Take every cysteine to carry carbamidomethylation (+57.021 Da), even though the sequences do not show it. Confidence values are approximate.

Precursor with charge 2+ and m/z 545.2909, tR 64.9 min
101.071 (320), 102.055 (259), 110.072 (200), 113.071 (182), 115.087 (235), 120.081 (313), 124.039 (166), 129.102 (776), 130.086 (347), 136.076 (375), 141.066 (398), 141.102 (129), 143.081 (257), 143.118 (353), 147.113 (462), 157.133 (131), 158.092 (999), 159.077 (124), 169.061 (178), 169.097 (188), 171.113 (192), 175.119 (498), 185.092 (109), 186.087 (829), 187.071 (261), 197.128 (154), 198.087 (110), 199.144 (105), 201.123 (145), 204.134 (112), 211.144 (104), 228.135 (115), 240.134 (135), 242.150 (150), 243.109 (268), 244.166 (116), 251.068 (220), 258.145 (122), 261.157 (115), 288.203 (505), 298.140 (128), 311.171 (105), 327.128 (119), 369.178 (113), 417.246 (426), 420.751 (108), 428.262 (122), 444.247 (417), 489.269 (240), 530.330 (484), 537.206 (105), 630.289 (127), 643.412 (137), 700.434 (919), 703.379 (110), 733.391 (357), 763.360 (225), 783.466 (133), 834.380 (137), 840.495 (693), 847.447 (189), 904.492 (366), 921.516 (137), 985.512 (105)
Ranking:
* NAGM(ox)GLIELR [99%]
Molecular formula: C45H80N14O15S; Calculated mass: 1088.5648 Da; Precursor error: +2.2 ppm; Matched intensity: 39%; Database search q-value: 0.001; Precursor neutral mass: 1088.567 Da; Order not shown by the fragments: N1-A2
Fragment annotation: y1 175.119 | y2 288.203 | y3 417.246 | y4 530.330 | y5 643.412 | y6 700.434 | y8 904.492 | b2 186.087 | b3 243.109 | y8-CH4SO 840.495 | b2-NH3 169.061 | a2 158.092 | imm(E) 102.055

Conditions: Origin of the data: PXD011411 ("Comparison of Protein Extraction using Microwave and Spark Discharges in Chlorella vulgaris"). Sample from Chlorella vulgaris. Experimental condition: material: whole cells; treatment: spark discharge; extract: pellet; time: directly processed. The protease used was trypsin. For these measurements the instrument was Q Exactive and fragmentation was done by HCD.